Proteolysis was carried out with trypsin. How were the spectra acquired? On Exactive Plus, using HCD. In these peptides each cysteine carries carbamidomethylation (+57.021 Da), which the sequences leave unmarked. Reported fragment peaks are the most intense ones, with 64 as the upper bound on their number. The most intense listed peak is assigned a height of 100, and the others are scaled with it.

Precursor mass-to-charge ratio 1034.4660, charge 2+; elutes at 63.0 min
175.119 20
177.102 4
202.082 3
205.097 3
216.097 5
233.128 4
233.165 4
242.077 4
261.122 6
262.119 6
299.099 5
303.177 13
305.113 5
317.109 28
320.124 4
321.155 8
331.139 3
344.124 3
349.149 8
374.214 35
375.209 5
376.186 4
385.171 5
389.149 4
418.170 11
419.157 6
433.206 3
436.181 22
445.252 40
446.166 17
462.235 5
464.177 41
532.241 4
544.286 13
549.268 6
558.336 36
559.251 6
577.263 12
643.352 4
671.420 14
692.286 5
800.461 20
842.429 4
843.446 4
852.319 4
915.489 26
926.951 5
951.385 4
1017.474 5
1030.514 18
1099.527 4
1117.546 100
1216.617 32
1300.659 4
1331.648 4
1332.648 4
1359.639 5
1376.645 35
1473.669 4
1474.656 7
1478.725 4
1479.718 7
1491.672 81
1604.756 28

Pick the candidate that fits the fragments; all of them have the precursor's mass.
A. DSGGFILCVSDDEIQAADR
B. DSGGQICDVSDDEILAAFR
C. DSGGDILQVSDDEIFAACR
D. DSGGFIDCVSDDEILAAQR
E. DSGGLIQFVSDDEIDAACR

Candidate D, DSGGFIDCVSDDEILAAQR. Per candidate, the matched b and y ions number 6 for A, 2 for B, 2 for C, 20 for D and 2 for E.

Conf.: 0.99
Peaks accounted for:
1117.546 y10
1491.672 y13
464.177 b5
445.252 y4
558.336 y5
374.214 y3
1376.645 y12
1216.617 y11
1604.756 y14
317.109 b4
915.489 y8
436.181 a5
175.119 y1
800.461 y7
1030.514 y9
446.166 b5-18
671.420 y6
303.177 y2
577.263 b6
349.149 internal SGGF
1474.656 y13-17
549.268 a6
559.251 b6-18
262.119 internal GGF
692.286 b7
299.099 b4-18
852.319 b8
376.186 internal FID
1099.527 y10-18
242.077 b3-18
389.149 internal IDC
177.102 internal GF-28
951.385 b9
1473.669 y13-18
202.082 internal SGG
433.206 internal GFID
205.097 internal GF